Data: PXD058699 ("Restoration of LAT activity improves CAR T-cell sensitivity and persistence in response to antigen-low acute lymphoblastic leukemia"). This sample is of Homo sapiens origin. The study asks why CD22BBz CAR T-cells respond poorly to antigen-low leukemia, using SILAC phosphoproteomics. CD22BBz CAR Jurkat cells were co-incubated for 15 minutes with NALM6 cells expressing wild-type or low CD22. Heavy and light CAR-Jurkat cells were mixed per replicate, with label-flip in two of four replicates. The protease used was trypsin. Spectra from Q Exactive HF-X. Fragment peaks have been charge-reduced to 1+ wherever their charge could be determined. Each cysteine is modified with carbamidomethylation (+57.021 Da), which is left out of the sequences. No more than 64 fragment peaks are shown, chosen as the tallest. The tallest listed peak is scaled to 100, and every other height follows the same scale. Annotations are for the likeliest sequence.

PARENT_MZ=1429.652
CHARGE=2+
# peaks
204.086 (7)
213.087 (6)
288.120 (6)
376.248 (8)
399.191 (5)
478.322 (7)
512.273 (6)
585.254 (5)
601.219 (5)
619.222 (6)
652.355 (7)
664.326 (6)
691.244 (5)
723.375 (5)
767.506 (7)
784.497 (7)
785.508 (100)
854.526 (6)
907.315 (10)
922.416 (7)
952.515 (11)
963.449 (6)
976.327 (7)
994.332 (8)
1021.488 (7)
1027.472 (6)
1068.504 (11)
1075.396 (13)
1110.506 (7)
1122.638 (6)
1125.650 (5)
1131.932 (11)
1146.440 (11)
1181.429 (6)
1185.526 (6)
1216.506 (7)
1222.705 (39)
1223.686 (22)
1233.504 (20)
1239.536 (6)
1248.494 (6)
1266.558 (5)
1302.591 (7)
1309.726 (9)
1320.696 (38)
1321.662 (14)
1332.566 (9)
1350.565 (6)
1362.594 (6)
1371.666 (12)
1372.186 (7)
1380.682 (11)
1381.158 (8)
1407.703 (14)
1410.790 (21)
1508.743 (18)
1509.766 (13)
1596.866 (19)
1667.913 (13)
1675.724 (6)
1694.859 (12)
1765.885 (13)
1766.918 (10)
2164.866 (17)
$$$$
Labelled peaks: y4 (478.322), y7 (785.508), y8 (952.515), y12 (1320.696), y13 (1407.703), y14 (1508.743), y16 (1694.859), y17 (1765.885), b3 (288.120), b6 (619.222), b8 (907.315), b9 (994.332), b13 (1350.565), y7-H2O (767.506), y8-H3PO4 (854.526), y11-H3PO4 (1125.650), y12-H3PO4 (1222.705), y13-H3PO4 (1309.726), y14-H3PO4 (1410.790), y16-H3PO4 (1596.866), y17-H3PO4 (1667.913), b6-H2O (601.219), b9-H2O (976.327), b10-H2O (1075.396), b11-H2O (1146.440), p-H3PO4 2+ (1380.682)
Rank 1: TDAESDCQSVASVTSPGDVS[+79.9663]PPIDLVK[+4.0251] (0.99)
Chemical formula: C115H185[2H]4N30O50PS
Calculated monoisotopic mass: 2857.2878 Da
Explained intensity: 57%
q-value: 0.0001
From protein: Rho GTPase-activating protein 42 (ARHGAP42, A6NI28)
Position in protein: 695-721
Residues whose order the peaks leave open: T1-A3, E4-D6, C7-Q8, S12-V13, P16-V19, P21-I23, D24-K27